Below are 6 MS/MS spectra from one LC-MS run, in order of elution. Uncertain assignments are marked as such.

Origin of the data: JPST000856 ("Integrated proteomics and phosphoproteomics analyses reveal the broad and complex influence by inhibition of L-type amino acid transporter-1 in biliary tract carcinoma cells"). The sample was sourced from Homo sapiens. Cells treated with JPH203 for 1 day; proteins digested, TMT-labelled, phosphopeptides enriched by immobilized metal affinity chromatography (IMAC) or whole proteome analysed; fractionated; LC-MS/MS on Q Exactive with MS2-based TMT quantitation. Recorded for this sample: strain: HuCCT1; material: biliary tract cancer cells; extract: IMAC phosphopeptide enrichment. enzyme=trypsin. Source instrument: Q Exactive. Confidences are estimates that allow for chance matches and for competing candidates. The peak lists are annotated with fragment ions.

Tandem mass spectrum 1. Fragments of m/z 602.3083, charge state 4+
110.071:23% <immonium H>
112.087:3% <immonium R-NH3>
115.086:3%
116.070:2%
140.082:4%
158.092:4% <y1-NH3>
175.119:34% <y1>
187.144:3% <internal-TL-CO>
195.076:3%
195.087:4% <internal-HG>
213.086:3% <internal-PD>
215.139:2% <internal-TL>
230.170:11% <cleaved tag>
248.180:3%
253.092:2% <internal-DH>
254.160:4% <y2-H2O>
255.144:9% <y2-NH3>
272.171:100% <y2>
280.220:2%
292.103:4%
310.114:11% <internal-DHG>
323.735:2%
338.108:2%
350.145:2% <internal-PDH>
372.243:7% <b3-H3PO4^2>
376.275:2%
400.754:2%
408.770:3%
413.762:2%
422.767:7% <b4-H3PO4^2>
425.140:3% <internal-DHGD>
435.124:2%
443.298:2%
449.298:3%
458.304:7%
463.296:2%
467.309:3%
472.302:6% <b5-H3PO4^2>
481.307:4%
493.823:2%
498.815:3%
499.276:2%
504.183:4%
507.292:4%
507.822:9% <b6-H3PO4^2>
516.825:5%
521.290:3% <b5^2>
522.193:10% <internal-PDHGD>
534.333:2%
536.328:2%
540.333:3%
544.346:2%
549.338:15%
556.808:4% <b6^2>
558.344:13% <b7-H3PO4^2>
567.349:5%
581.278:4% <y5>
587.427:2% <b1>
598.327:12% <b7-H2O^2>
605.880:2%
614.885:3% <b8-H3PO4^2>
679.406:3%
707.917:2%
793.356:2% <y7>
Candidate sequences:
1) [+229.1629]-K[+229.1629]SS[+79.9663]TVATLQGTPDHGDPR picked at isotope +1 [toss-up, 50%]
2) [+229.1629]-K[+229.1629]S[+79.9663]STVATLQGTPDHGDPR picked at isotope +1 [long shot, 35%]
Source protein: Mitotic interactor and substrate of PLK1 (MISP, Q8IVT2)
Location: 154-171

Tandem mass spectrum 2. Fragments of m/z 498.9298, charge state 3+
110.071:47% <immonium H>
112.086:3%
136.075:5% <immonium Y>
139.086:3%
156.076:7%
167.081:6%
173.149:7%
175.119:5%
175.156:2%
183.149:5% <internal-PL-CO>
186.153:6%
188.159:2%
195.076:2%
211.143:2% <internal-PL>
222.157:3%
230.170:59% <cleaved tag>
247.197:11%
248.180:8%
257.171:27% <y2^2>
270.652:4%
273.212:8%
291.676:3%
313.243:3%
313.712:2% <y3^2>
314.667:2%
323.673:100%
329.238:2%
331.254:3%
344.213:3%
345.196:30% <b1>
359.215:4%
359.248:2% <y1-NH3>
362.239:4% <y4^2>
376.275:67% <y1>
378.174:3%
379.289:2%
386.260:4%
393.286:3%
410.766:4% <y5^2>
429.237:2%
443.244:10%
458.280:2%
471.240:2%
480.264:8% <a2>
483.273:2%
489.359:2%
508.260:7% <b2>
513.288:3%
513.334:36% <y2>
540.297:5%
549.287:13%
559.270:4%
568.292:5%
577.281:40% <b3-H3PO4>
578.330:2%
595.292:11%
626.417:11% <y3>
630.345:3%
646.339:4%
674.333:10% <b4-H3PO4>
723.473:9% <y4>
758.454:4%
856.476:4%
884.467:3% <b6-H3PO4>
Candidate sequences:
1) [+229.1629]-DYS[+79.9663]PPLHK[+229.1629] [near certain, 99%]
Matched intensity: 57%
Bonds covered: 7 of 7
Source protein: Bcl-2-associated transcription factor 1 (BCLAF1, Q9NYF8)
Location: 510-517
Specificity: one end was not made by the enzyme

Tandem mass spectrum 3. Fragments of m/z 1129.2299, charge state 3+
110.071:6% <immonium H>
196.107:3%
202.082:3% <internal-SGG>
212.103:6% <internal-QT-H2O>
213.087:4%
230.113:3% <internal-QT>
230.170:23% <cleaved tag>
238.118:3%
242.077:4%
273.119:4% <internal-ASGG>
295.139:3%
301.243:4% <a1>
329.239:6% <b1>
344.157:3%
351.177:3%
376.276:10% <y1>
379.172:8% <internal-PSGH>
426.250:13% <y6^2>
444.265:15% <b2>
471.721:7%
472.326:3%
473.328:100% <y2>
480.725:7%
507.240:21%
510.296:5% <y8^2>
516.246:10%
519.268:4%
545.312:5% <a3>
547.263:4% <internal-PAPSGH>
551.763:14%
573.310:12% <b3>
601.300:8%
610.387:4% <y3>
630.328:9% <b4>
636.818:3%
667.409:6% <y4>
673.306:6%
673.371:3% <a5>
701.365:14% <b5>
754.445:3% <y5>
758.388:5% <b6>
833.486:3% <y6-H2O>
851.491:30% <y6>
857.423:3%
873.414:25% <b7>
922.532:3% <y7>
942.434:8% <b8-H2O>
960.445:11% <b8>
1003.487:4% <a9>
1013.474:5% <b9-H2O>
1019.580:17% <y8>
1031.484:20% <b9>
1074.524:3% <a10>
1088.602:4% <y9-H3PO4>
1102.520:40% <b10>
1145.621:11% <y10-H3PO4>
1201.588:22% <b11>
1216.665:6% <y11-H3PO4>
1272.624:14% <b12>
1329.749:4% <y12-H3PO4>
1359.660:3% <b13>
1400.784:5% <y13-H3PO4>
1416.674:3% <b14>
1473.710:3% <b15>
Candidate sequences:
1) [+229.1629]-VDEGAGDSAAVASGGAQTLALAGS[+79.9663]PAPSGHPK[+229.1629] picked at isotope +1 [very likely, 95%]
2) [+229.1629]-VDEGAGDSAAVASGGAQ[+0.9840]TLALAGS[+79.9663]PAPSGHPK[+229.1629] [long shot, 5%]
Matched intensity: 83%
Bonds covered: 23 of 31
Source protein: Opioid growth factor receptor (OGFR, Q9NZT2)
Location: 461-492

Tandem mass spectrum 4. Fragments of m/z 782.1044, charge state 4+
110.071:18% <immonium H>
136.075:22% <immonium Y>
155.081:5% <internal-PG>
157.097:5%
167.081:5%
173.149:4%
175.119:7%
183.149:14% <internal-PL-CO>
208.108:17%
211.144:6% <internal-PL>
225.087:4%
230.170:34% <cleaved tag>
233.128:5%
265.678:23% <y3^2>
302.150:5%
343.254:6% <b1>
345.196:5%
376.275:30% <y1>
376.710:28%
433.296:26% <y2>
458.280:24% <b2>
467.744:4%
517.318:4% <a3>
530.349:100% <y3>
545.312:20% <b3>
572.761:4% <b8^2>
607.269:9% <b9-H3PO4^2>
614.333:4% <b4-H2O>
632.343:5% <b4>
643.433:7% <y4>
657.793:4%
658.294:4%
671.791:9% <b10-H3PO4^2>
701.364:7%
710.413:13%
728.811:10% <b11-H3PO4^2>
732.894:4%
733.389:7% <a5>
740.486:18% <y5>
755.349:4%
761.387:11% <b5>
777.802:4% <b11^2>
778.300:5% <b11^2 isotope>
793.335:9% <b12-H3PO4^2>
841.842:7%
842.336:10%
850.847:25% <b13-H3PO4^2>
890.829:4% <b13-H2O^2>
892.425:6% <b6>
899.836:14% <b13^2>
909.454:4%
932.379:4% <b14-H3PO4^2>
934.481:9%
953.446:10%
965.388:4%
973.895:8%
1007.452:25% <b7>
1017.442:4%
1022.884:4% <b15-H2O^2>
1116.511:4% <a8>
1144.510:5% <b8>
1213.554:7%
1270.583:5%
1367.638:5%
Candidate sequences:
1) [+229.1629]-LDSSEMDHS[+79.9663]ENEDYTM[+15.9949]SSPLPGK[+229.1629] picked at isotope +2 [near certain, 99%]
Matched intensity: 73%
Bonds covered: 15 of 22
Source protein: Sister chromatid cohesion protein PDS5 homolog B (PDS5B, Q9NTI5)
Location: 1174-1196

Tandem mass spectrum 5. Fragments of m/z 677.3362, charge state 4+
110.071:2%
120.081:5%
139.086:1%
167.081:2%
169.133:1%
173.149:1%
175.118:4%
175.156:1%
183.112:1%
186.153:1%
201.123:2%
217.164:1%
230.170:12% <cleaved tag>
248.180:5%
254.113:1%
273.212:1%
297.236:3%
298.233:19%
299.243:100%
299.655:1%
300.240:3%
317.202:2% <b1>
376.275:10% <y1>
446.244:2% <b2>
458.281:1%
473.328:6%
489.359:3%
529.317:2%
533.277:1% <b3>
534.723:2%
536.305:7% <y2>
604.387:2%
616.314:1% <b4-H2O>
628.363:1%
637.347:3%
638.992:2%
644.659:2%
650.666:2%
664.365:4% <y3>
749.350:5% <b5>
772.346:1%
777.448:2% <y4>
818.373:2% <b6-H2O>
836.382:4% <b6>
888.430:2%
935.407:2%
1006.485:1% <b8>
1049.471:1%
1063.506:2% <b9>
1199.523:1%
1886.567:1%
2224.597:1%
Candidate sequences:
1) [+229.1629]-SESTDSLGGLS[+79.9663]PSEVTAIQC[+57.0215]K[+229.1629] picked at isotope +2 [likely, 75%]
2) [+229.1629]-SESTDSLGGLSPS[+79.9663]EVTAIQC[+57.0215]K[+229.1629] picked at isotope +2 [long shot, 15%]
3) [+229.1629]-SESTDSLGGLSPSEVT[+79.9663]AIQC[+57.0215]K[+229.1629] picked at isotope +2 [long shot, 10%]
Source protein: Germinal-center associated nuclear protein (MCM3AP, O60318)
Location: 420-440

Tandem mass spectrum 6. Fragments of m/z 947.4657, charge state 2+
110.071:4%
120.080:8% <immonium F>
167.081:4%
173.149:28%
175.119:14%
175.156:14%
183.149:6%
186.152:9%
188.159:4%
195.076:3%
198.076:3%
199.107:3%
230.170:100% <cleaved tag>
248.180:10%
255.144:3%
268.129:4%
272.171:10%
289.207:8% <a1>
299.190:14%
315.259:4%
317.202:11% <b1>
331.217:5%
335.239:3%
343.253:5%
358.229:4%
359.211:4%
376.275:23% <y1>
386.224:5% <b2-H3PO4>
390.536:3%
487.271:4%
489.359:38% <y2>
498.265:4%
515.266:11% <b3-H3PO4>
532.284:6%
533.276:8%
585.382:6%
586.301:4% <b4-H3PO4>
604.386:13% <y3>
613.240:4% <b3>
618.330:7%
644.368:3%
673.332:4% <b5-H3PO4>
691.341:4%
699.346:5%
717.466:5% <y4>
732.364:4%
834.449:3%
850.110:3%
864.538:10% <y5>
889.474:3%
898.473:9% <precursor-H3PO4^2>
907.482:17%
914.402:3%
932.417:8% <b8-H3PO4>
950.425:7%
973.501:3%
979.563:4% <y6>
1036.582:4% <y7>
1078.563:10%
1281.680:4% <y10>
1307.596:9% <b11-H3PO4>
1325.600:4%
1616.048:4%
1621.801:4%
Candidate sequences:
1) [+229.1629]-SS[+79.9663]EASSGDFLDLK[+229.1629] [likely, 65%]
2) [+229.1629]-S[+79.9663]SEASSGDFLDLK[+229.1629] [long shot, 30%]
Source protein: Jupiter microtubule associated homolog 1 (JPT1, Q9UK76)
Location: 87-99